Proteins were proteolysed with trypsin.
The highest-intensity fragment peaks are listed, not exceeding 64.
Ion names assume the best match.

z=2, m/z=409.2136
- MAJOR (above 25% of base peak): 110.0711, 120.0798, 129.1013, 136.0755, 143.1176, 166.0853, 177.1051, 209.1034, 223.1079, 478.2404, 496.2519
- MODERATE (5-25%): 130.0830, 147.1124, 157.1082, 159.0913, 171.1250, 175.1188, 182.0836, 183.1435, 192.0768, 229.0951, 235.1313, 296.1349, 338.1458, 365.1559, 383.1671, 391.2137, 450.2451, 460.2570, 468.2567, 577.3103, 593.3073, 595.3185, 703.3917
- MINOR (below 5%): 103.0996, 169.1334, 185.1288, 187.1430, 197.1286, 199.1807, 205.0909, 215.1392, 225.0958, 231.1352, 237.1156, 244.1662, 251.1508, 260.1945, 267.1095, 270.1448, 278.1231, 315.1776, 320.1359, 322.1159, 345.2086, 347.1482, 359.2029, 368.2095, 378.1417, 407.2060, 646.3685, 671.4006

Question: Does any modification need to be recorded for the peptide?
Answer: None to report.

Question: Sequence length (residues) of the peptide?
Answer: Number of residues: 8.

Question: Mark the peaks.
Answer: 166.0853 y1+, 223.1079 y2+, 209.1034 b2+, 296.1349 b3+, 383.1671 b4+, 496.2519 b5+, 595.3185 b6+, 278.1231 b3-H2O+, 365.1559 b4-H2O+, 478.2404 b5-H2O+, 577.3103 b6-H2O+, 468.2567 a5+, 225.0958 internal HS, 110.0711 imm(H), 120.0798 imm(F)

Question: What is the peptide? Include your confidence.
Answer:
#1 AHSSIVGF (prob. 0.99)

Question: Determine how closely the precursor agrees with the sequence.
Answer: Calculated m/z: 409.2138; error: -0.4 ppm.

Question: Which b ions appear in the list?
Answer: b2, b3, b4, b5 and b6.

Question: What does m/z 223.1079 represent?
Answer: m/z 223.1079 is y2+: the last 2 residues (GF), charge 1+.

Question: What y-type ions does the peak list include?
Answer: y1 and y2.